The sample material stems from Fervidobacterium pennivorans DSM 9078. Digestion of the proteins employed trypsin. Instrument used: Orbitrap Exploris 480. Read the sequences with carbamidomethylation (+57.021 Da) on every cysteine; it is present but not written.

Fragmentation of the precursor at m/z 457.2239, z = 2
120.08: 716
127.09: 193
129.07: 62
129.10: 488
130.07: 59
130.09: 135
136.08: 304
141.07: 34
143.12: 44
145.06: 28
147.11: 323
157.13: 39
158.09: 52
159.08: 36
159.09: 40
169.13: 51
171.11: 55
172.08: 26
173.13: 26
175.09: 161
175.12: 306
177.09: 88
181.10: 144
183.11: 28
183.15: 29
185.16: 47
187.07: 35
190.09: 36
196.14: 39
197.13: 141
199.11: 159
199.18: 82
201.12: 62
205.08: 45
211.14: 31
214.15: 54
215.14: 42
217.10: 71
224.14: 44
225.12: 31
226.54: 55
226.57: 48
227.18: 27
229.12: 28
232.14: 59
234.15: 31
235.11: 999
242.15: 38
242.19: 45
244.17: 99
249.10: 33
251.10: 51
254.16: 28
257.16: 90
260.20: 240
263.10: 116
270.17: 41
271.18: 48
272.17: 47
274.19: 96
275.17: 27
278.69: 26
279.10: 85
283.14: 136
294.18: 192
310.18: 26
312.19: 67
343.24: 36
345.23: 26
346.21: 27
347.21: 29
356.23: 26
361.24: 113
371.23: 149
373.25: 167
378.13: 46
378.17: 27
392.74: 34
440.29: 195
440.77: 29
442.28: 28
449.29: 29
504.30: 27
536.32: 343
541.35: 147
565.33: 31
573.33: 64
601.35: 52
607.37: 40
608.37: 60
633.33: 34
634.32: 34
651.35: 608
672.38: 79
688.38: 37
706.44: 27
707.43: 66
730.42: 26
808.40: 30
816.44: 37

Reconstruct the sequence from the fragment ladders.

The precursor appears at m/z 457.2239 with charge 2+; its neutral mass is 912.433 Da.

For the y series, read from the C-terminus and start from water plus a proton (19.018):
y1 175.12: +156.10 = R
y2 274.19: +99.07 = V
y3 373.25: +99.06 = V
y4 536.32: +163.07 = Y
y5 651.35: +115.03 = D
MH+ - last y ion: 262.09 = a gap that could be D + F, or M + M

Starting from a proton (1.007), the b series reads from the N-terminus:
b2 263.10: +262.09 = a gap that could be D + F, or M + M
b3 378.13: +115.03 = D

Together the steps give <gap 262.09>DYVVR, with each open stretch written as its mass.

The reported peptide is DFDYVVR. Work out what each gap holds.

The gap of 262.09 is DF, calculated 262.095.
Whole peptide: calculated 912.434 Da, measured 912.433.

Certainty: firm, 98%
Peak identities: F immonium at 120.08, Y immonium at 136.08, y(1)-NH3 at 158.09, y(1) at 175.12, a(2) at 235.11, y(2)-NH3 at 257.16, b(2) at 263.10, y(2) at 274.19, y(3)-NH3 at 356.23, y(3) at 373.25, b(3) at 378.13, y(4) at 536.32, y(5)-NH3 at 634.32, y(5) at 651.35